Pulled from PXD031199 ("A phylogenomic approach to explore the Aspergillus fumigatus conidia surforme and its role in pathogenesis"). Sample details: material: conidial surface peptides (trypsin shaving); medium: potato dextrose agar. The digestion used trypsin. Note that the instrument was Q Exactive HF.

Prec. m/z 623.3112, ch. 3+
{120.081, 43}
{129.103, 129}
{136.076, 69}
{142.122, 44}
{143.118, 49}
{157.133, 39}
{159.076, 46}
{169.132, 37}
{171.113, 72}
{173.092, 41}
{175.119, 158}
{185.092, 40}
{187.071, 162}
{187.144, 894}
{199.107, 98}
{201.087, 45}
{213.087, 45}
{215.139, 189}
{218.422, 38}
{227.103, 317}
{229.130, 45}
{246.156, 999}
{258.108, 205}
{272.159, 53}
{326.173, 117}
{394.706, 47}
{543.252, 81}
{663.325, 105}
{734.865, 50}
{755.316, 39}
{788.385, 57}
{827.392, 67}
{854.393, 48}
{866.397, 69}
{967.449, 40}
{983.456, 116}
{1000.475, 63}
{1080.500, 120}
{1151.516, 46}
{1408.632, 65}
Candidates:
1. TLGEAAPEVPDAERADAR 90%
PTMs: none
Cleavages seen: 7 of 17
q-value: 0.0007
Precursor neutral mass: 1866.912 Da
Peak assignments: 143.118 LG-CO internal, 159.076 GE-CO internal, 171.113 LG internal, 173.092 EA-CO internal, 175.119 y1+, 185.092 PD-CO internal, 187.071 GE internal, 187.144 a2+, 199.107 PE-CO internal, 201.087 EA internal, 213.087 PD internal, 215.139 b2+, 227.103 PE internal, 229.130 y2-NH3+, 246.156 y2+, 258.108 GEA internal, 272.159 b3+, 326.173 PEV internal, 394.706 y7++, 663.325 y12++, 788.385 y7+, 827.392 y16++, 983.456 y9-NH3+, 1000.475 y9+, 1080.500 b11+